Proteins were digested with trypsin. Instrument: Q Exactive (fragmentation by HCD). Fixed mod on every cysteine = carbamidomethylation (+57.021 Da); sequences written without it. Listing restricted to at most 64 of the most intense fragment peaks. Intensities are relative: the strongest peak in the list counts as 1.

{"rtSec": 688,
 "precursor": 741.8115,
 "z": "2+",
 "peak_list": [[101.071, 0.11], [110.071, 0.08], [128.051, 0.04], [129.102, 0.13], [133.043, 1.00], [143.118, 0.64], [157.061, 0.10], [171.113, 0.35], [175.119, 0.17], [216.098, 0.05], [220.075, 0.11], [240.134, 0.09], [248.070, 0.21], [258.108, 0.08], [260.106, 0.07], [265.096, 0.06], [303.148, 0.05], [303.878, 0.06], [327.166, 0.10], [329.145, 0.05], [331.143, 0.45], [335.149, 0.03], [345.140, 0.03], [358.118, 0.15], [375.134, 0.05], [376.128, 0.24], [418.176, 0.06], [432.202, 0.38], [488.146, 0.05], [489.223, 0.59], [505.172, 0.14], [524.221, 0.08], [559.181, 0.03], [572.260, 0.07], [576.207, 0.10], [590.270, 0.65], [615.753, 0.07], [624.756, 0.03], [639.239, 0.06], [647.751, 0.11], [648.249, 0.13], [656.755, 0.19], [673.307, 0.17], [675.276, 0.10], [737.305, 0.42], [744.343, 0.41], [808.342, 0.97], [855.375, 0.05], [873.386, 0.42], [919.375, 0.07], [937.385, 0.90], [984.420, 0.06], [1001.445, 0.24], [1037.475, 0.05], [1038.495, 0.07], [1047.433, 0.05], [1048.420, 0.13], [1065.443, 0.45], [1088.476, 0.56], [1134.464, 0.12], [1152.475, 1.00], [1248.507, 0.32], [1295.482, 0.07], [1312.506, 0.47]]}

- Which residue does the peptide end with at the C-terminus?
  R, arginine.

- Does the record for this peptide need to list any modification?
  Yes, it has oxidation on M8.

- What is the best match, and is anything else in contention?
  AVCSQEAM[+15.9949]TGPCR (99%)

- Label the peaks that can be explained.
  101.071 = imm Q | 133.043 = imm C(cam) | 143.118 = a2 | 171.113 = b2 | 175.119 = y1 | 216.098 = internal SQ | 220.075 = internal CS-CO | 248.070 = internal CS | 258.108 = internal QE | 260.106 = internal VC | 303.148 = a3 | 329.145 = internal QEA | 331.143 = b3 | 335.149 = y2 | 345.140 = internal SQE | 358.118 = internal CSQ-H2O | 376.128 = internal CSQ | 418.176 = b4 | 432.202 = y3 | 489.223 = y4 | 505.172 = internal CSQE | 524.221 = y9-H2O^2 | 572.260 = y5-H2O | 590.270 = y5 | 624.756 = y11-CH4SO^2 | 647.751 = y11-H2O^2 | 648.249 = y11-NH3^2 | 656.755 = y11^2 | 673.307 = y6-CH4SO | 675.276 = b6 | 737.305 = y6 | 744.343 = y7-CH4SO | 808.342 = y7 | 873.386 = y8-CH4SO | 919.375 = y8-H2O | 937.385 = y8 | 1001.445 = y9-CH4SO | 1047.433 = y9-H2O | 1048.420 = y9-NH3 | 1065.443 = y9 | 1088.476 = y10-CH4SO | 1134.464 = y10-H2O | 1152.475 = y10 | 1248.507 = y11-CH4SO | 1295.482 = y11-NH3 | 1312.506 = y11